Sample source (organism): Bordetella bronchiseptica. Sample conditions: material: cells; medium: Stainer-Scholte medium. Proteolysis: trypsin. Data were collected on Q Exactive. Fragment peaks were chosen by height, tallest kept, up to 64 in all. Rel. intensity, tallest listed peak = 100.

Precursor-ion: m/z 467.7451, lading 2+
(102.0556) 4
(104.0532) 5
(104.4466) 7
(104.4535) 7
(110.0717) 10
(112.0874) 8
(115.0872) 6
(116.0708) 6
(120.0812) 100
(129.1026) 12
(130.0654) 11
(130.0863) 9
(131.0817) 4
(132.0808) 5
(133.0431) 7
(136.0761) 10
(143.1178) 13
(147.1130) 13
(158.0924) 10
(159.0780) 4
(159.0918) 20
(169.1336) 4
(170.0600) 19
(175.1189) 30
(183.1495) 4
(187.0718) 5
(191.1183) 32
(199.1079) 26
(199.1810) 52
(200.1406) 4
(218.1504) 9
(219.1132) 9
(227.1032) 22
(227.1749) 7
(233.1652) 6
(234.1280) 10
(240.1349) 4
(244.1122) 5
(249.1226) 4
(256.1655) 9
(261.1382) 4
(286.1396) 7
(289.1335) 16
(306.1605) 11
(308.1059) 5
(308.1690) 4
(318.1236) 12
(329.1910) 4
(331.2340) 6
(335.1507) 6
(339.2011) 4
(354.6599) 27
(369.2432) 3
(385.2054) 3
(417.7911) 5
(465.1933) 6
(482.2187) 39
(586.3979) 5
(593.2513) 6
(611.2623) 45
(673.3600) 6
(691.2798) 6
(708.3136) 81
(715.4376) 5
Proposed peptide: ILPEFC(cam)R - high
Mods: carbamidomethylation on C6
Molecular formula: C42H67N11O11S
Mass error: +1.5 ppm
Bond coverage: 5 of 6
Source protein: Orn/Lys/Arg decarboxylase, major domain protein (L490_0597, A0ABR4RLS0)
Taxon: Bordetella bronchiseptica
Precursor neutral mass: 933.476 Da
Residues whose order the peaks leave open: none
Fragment assignments:
102.0556 imm E
112.0874 imm R-NH3
120.0812 imm F
133.0431 imm C(cam)
158.0924 y1-NH3
175.1189 y1
199.1079 int(PE-CO)
199.1810 a2
227.1032 int(PE)
227.1749 b2
308.1059 int(FC(cam))
318.1236 y2-NH3
335.1507 y2
354.6599 y5 2+
465.1933 y3-NH3
482.2187 y3
593.2513 y4-H2O
611.2623 y4
691.2798 y5-NH3
708.3136 y5